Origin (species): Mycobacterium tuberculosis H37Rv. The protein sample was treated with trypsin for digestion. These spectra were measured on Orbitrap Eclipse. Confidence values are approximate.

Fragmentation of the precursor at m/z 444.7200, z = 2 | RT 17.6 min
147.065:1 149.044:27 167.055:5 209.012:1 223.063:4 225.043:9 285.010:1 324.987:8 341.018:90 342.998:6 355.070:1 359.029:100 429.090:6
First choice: YDHVAQR (0.60)
Measured neutral mass: 887.425 Da
Assignments: no ion series assigned